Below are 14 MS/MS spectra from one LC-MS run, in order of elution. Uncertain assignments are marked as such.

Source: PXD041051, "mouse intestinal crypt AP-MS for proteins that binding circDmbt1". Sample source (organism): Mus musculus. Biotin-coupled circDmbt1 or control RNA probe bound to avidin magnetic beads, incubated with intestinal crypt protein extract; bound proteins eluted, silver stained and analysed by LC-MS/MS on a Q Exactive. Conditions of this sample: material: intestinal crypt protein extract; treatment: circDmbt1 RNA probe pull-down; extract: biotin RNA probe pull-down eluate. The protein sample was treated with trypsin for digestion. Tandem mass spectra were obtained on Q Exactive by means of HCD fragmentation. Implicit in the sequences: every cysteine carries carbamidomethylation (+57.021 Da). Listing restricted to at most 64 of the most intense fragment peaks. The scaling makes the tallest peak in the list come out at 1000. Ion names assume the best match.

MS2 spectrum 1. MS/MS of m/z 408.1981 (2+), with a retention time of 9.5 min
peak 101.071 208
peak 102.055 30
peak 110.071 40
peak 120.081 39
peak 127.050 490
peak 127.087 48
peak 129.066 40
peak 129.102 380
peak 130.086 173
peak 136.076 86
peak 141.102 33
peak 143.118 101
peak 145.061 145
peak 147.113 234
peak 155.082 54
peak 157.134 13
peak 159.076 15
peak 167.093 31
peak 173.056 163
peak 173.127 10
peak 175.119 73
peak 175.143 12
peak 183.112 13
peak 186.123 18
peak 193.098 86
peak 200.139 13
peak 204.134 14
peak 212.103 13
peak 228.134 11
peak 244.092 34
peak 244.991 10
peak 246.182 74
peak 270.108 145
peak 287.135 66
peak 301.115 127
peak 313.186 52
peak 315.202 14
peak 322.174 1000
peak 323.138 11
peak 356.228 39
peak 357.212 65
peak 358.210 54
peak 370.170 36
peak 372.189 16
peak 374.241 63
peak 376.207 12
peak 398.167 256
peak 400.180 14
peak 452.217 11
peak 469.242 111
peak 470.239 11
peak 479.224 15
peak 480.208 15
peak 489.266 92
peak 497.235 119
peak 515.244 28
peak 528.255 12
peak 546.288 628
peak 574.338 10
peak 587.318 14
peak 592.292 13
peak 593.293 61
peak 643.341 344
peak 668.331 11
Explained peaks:
147.11,y1
246.18,y2
374.24,y3
489.27,y4
546.29,y5
643.34,y6
322.17,y6(2+)
173.06,b2
270.11,b3
129.10,y1-H2O
130.09,y1-NH3
356.23,y3-H2O
357.21,y3-NH3
145.06,a2
127.09,int(PG-CO)
155.08,int(PG)
200.14,int(QV-CO)
228.13,int(QV)
244.09,int(DQ)
301.12,int(GDQ)
398.17,int(PGDQ)
400.18,int(GDQV)
497.24,int(PGDQV)
101.07,Imm-Q
Proposed sequence: GDPGDQVK
Confidence in the match: 0.99
Calculated mass: 814.3821 Da; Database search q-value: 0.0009; Measured neutral mass: 814.382 Da

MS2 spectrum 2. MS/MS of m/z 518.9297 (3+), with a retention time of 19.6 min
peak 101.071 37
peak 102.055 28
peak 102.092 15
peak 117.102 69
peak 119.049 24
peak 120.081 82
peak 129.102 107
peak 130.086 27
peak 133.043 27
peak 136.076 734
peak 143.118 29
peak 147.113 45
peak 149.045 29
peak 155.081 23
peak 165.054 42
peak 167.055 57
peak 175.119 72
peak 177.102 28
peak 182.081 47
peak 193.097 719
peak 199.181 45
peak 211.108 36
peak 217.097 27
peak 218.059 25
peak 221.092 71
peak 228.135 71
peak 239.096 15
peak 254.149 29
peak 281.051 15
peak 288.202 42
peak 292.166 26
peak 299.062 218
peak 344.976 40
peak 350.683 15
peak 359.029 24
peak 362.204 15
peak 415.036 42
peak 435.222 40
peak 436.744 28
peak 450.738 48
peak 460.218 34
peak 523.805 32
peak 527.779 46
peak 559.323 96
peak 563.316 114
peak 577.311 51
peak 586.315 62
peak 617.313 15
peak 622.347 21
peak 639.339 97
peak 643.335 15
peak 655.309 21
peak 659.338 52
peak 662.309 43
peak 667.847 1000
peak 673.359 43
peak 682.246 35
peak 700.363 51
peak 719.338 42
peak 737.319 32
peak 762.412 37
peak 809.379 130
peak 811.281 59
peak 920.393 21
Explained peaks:
175.12,y1
700.36,y6
350.68,y6(2+)
450.74,y8(2+)
639.34,y11(2+)
655.31,b5
102.06,Imm-E
136.08,Imm-Y
Proposed sequence: NYYTIVTEAPLDR
Confidence in the match: 0.40
Other contenders: TPSPGEQQQVQEVK (0.10)
The evidence is split between these peptides.
Measured neutral mass: 1553.767 Da

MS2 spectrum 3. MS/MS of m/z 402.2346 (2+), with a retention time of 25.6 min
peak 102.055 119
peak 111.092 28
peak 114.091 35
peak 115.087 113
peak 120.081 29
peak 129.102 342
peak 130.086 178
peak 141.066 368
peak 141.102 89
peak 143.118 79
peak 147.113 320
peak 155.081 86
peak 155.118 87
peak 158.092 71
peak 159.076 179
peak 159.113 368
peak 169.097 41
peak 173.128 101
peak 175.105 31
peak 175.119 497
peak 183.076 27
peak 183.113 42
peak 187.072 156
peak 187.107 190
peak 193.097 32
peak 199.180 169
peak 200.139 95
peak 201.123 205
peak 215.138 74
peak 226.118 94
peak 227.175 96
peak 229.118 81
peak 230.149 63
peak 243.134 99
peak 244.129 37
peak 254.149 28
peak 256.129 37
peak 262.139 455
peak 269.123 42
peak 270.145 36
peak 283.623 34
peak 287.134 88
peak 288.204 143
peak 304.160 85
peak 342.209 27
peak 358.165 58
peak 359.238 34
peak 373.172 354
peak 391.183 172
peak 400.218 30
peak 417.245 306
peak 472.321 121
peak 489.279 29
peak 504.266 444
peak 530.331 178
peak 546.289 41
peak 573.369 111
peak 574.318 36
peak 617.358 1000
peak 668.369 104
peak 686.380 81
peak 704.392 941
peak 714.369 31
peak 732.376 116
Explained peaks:
175.12,y1
304.16,y2
417.25,y3
530.33,y4
617.36,y5
704.39,y6
187.11,b2
158.09,y1-NH3
287.13,y2-NH3
400.22,y3-NH3
686.38,y6-H2O
169.10,b2-H2O
256.13,b3-H2O
159.11,a2
102.06,Imm-E
Proposed sequence: VSSLIER
Confidence in the match: 0.95
Calculated mass: 802.4549 Da; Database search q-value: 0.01; Measured neutral mass: 802.455 Da

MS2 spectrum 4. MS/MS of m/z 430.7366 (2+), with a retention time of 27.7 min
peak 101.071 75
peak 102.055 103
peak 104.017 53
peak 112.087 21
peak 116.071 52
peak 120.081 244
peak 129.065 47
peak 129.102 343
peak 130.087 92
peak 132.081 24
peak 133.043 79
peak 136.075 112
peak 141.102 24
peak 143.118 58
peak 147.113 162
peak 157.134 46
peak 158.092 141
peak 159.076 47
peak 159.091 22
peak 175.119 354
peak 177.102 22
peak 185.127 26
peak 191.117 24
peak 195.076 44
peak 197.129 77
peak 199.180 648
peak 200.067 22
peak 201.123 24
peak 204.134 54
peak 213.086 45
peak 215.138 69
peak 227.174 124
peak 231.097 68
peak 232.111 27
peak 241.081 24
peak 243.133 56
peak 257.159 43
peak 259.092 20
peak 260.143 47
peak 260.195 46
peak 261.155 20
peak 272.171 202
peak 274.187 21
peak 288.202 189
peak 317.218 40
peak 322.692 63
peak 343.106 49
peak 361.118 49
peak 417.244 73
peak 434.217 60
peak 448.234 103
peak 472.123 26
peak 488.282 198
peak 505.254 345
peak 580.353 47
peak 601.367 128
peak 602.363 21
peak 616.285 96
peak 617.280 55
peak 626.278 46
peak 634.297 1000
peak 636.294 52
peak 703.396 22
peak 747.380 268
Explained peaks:
175.12,y1
288.20,y2
448.23,y3
634.30,y5
747.38,y6
227.17,b2
158.09,y1-NH3
616.29,y5-H2O
199.18,a2
112.09,Imm-R-NH3
133.04,Imm-C(cam)
Proposed sequence: LIDACLR
Confidence in the match: 0.90
Calculated mass: 859.4586 Da; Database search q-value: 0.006; Measured neutral mass: 859.459 Da

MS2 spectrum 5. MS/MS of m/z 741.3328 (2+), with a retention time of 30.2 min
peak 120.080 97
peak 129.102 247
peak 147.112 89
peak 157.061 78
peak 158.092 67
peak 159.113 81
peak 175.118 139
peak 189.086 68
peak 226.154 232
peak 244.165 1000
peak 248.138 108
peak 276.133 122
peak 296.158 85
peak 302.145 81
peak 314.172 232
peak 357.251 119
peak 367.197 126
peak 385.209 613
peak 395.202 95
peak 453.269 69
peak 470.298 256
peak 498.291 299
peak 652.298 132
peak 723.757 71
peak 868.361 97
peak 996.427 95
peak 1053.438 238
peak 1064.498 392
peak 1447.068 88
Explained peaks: -
Proposed sequence: no reliable match
Measured neutral mass: 1480.651 Da

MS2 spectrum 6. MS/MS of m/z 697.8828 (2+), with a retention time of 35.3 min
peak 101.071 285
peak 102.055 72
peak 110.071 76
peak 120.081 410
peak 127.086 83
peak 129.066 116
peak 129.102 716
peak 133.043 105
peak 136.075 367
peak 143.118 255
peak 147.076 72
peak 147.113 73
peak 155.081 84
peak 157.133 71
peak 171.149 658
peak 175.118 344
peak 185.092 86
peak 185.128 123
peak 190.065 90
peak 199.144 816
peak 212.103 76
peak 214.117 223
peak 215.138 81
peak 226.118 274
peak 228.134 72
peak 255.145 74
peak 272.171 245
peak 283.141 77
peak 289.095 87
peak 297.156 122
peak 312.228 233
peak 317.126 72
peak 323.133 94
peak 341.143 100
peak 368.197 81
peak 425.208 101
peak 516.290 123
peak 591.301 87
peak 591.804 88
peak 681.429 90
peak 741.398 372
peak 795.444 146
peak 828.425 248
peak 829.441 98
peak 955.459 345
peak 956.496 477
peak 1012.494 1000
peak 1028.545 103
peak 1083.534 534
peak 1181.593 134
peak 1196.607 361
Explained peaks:
175.12,y1
272.17,y2
795.44,y7
1012.49,y9
1083.53,y10
1196.61,y11
199.14,b2
312.23,b3
255.15,y2-NH3
171.15,a2
129.07,int(AG)
157.13,int(LA-CO)
185.13,int(LA)
226.12,int(PQ)
289.10,int(AGC)
297.16,int(PQA)
317.13,int(GCV)
101.07,Imm-Q
133.04,Imm-C(cam)
Proposed sequence: VVLAGCVPQAQPR
Confidence in the match: 0.99
Calculated mass: 1393.7500 Da; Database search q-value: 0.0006; Measured neutral mass: 1393.751 Da

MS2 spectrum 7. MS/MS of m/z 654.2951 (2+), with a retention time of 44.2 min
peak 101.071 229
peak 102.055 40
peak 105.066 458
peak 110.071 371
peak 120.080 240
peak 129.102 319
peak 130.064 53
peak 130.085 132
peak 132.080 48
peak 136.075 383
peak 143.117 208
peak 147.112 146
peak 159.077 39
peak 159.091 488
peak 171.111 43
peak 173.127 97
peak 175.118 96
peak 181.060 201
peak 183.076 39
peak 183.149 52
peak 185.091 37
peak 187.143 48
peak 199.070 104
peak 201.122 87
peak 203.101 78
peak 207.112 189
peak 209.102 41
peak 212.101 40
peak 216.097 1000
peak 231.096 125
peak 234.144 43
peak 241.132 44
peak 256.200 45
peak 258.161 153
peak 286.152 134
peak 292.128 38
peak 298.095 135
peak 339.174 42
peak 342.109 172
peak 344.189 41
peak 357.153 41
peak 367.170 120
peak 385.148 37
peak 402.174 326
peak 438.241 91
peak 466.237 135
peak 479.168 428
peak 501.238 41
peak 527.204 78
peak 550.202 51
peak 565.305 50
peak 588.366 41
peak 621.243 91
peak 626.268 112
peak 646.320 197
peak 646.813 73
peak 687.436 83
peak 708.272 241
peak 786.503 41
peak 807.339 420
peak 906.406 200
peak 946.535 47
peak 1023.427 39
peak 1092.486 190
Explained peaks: -
Proposed sequence: unidentified
Measured neutral mass: 1306.576 Da

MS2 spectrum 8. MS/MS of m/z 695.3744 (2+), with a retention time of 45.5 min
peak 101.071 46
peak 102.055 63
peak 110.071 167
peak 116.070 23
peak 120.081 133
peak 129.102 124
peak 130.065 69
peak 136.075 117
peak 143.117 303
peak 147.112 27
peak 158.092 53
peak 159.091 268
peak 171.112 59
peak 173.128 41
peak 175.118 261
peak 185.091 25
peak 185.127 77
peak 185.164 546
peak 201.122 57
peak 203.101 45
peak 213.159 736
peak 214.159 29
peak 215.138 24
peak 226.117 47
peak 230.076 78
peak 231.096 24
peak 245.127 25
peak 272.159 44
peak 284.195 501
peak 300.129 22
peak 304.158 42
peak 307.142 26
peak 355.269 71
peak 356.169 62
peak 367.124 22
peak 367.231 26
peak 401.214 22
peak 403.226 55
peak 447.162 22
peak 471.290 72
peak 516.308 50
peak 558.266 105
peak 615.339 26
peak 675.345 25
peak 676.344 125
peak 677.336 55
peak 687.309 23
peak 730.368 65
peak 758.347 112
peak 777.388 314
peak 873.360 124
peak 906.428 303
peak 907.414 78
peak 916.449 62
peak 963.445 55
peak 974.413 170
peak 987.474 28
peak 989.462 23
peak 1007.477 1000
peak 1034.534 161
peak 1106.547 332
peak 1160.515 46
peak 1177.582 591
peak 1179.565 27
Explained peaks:
175.12,y1
304.16,y2
403.23,y3
516.31,y4
676.34,y5
777.39,y6
906.43,y7
1007.48,y8
1106.55,y9
1177.58,y10
213.16,b2
284.20,b3
158.09,y1-NH3
989.46,y8-H2O
185.16,a2
143.12,int(AV-CO)
171.11,int(AV)
173.13,int(VT-CO)
185.13,int(LA)
201.12,int(VT)
203.10,int(TE-CO)
231.10,int(TE)
272.16,int(AVT)
102.06,Imm-E
Proposed sequence: VLAVTETCLVER
Confidence in the match: 0.99
Calculated mass: 1388.7334 Da; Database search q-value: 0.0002; Measured neutral mass: 1388.734 Da

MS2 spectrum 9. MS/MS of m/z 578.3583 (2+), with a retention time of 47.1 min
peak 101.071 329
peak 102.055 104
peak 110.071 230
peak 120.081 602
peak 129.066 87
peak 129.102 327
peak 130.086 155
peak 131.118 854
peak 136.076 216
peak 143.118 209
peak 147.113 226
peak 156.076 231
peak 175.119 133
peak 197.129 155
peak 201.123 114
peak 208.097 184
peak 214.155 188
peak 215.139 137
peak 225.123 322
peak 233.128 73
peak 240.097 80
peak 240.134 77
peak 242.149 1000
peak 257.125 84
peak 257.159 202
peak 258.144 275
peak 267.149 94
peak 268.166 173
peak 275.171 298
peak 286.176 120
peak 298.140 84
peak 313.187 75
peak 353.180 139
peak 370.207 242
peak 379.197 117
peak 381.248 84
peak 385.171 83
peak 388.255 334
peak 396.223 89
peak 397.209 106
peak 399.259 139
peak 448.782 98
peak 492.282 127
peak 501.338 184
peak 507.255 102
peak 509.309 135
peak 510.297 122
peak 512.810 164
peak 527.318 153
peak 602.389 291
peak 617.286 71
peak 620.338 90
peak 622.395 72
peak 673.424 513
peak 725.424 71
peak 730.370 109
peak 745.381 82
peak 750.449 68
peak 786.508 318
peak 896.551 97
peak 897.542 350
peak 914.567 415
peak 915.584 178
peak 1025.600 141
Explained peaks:
147.11,y1
275.17,y2
388.26,y3
501.34,y4
602.39,y5
673.42,y6
786.51,y7
914.57,y8
242.15,b2
370.21,b3
129.10,y1-H2O
130.09,y1-NH3
257.16,y2-H2O
258.14,y2-NH3
896.55,y8-H2O
897.54,y8-NH3
448.78,y8-H2O(2+)
1025.60,y9-NH3
512.81,y9-H2O(2+)
225.12,b2-NH3
353.18,b3-NH3
750.45,b7-H2O
214.16,a2
197.13,int(TL-H2O)
215.14,int(TL)
257.13,int(QQ)
268.17,int(LAT-H2O)
286.18,int(LAT)
313.19,int(QLA)
399.26,int(LATL)
101.07,Imm-Q
Proposed sequence: LQQLATLIQK
Confidence in the match: 0.99
Calculated mass: 1154.7023 Da; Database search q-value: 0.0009; Measured neutral mass: 1154.702 Da

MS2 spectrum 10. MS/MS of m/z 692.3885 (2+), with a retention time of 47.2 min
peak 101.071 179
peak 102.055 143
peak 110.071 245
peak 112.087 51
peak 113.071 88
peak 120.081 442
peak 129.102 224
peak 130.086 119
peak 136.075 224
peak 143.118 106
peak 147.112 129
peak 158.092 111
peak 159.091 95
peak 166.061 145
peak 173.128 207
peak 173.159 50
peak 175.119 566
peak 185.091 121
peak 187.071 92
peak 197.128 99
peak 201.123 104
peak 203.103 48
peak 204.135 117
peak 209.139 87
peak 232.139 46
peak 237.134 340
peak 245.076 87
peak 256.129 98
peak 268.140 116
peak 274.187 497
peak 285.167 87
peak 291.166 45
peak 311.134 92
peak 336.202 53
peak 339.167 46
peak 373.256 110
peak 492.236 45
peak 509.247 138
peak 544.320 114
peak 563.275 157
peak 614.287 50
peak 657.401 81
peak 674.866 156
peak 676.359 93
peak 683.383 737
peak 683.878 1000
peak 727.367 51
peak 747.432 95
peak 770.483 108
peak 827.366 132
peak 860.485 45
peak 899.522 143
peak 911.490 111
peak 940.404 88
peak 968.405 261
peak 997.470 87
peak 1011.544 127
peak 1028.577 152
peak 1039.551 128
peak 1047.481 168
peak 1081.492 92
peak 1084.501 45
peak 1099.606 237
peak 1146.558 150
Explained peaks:
175.12,y1
232.14,y2
544.32,y5
657.40,y6
770.48,y7
899.52,y8
1028.58,y9
1099.61,y10
285.17,b2
614.29,b5
727.37,b6
911.49,b8
1039.55,b9
158.09,y1-NH3
1011.54,y9-NH3
268.14,b2-NH3
101.07,a1
683.38,precursor-H2O(2+)
683.88,precursor-NH3(2+)
102.06,Imm-E
112.09,Imm-R-NH3
Proposed sequence: QRAEELLAQLGR
Confidence in the match: 0.99
Calculated mass: 1382.7630 Da; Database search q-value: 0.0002; Measured neutral mass: 1382.762 Da

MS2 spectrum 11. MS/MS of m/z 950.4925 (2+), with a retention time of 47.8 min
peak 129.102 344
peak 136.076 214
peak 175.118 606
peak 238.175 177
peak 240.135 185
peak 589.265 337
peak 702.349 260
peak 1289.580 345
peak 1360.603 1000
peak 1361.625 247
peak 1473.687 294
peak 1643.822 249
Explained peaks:
175.12,y1
589.27,y5
702.35,y6
1289.58,y11
1360.60,y12
1473.69,y13
1643.82,y15
240.14,b2-NH3
Proposed sequence: KQGLLASENWALGQNDR
Confidence in the match: 0.90
Calculated mass: 1898.9599 Da; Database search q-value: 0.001; Measured neutral mass: 1898.970 Da

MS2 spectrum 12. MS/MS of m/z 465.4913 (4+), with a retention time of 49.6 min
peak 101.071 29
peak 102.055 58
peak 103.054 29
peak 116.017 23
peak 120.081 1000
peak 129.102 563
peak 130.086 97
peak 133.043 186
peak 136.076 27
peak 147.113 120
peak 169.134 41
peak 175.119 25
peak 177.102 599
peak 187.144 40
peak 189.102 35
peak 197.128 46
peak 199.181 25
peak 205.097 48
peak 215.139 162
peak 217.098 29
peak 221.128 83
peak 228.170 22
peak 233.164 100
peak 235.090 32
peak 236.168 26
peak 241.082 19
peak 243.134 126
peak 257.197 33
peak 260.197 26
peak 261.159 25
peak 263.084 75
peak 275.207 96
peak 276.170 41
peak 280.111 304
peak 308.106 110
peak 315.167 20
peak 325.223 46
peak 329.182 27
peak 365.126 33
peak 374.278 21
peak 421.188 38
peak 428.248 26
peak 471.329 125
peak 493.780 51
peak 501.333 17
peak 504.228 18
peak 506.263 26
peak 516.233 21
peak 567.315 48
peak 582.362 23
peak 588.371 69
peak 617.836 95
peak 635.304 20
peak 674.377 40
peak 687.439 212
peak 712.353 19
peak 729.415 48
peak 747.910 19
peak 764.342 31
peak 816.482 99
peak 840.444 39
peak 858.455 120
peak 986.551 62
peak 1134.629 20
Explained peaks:
147.11,y1
275.21,y2
374.28,y3
471.33,y4
236.17,y4(2+)
729.42,y6
858.46,y7
986.55,y8
493.78,y8(2+)
567.32,y9(2+)
617.84,y10(2+)
674.38,y11(2+)
747.91,y12(2+)
205.10,b2
365.13,b3
129.10,y1-H2O
130.09,y1-NH3
257.20,y2-H2O
582.36,y5-H2O
840.44,y7-H2O
177.10,a2
169.13,int(PV-CO)
187.14,int(IT-CO)
197.13,int(PV)
215.14,int(IT)
228.17,int(VK)
233.16,int(FI-CO)
261.16,int(FI)
276.17,int(FK)
280.11,int(FC-CO)
308.11,int(FC)
325.22,int(PVK)
421.19,int(CFI)
506.26,int(TFKE)
516.23,int(KEEE)
102.06,Imm-E
120.08,Imm-F
133.04,Imm-C(cam)
Proposed sequence: GFCFITFKEEEPVKK
Confidence in the match: 0.99
Calculated mass: 1857.9335 Da; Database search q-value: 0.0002; Measured neutral mass: 1857.936 Da

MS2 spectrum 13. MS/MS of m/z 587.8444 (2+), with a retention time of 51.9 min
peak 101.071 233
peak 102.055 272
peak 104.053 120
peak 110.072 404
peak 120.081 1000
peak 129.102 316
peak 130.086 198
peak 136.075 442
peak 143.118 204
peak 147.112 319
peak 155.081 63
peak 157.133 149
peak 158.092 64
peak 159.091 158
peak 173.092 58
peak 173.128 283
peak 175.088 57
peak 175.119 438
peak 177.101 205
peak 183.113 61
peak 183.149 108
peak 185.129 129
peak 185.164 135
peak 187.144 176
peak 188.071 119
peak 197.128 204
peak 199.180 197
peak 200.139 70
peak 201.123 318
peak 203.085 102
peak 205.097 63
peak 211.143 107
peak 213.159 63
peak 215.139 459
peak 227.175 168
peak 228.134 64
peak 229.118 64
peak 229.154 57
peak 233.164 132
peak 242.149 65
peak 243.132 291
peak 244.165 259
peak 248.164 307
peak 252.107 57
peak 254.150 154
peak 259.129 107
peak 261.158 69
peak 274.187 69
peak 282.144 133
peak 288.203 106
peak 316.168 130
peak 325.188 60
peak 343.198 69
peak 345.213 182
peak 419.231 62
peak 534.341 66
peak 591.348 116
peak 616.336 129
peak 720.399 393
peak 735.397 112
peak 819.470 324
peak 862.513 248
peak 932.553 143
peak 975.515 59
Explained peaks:
175.12,y1
274.19,y2
534.34,y4
720.40,y6
819.47,y7
932.55,y8
243.13,b2
158.09,y1-NH3
102.06,a1
215.14,a2
120.08,Imm-F
Proposed sequence: ELIVGEIFVR
Confidence in the match: 0.85
Calculated mass: 1173.6758 Da; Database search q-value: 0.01; Measured neutral mass: 1173.674 Da

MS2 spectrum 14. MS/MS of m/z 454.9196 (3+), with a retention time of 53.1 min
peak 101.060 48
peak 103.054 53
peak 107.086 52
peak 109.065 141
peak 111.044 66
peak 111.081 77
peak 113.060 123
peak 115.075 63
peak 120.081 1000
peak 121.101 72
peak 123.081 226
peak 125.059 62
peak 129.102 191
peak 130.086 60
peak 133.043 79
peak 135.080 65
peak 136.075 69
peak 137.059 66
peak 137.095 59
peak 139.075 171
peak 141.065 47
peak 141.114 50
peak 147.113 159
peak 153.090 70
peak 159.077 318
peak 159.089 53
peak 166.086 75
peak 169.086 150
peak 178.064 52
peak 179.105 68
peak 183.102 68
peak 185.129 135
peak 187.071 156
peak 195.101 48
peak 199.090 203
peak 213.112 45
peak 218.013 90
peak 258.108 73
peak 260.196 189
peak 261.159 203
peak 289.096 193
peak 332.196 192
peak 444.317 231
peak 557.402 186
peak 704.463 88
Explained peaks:
147.11,y1
260.20,y2
444.32,y4
557.40,y5
704.46,y6
187.07,b2
258.11,b3
129.10,y1-H2O
130.09,y1-NH3
159.08,a2
185.13,int(LA)
261.16,int(IF)
289.10,int(CQ)
332.20,int(FLA)
120.08,Imm-F
133.04,Imm-C(cam)
Proposed sequence: DAACQIFLAILK
Confidence in the match: 0.99
Calculated mass: 1361.7377 Da; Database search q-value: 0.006; Measured neutral mass: 1361.737 Da